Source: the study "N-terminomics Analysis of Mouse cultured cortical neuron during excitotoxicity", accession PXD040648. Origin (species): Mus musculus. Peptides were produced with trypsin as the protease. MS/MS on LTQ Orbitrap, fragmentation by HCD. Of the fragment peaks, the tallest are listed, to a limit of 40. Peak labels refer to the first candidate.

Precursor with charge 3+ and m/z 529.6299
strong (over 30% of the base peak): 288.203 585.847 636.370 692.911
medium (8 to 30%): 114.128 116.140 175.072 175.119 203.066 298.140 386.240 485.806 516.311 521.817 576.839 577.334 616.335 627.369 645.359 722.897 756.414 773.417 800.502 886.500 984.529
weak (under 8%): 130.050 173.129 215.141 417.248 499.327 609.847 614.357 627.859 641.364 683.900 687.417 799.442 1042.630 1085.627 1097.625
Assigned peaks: 636.370 y10++, 288.203 y2, 585.847 y9++, 692.911 y11++, 886.500 y7, 175.072 a2, 175.119 y1, 773.417 y6, 577.334 y9-NH3++, 645.359 y5, 516.311 y4, 521.817 y8++, 203.066 b2, 627.369 y10-H2O++, 386.240 int. TQK[Dimethyl], 298.140 b3-H2O, 576.839 y9-H2O++, 417.248 y3, 627.859 y10-NH3++, 1042.630 y8, 683.900 y11-H2O++, 215.141 int. LT, 499.327 int. LTQK[Dimethyl]
Call: DSLTQK[Dimethyl]LQEVEIR 90%
PTMs: dimethylation on K6; Molecular formula: C68H119N19O24; Calculated monoisotopic mass: 1585.8675 Da; Mass error: +0.2 ppm; Intensity explained: 75%; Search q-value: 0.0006; Protein's organism: Mus musculus; Precursor neutral mass: 1585.868 Da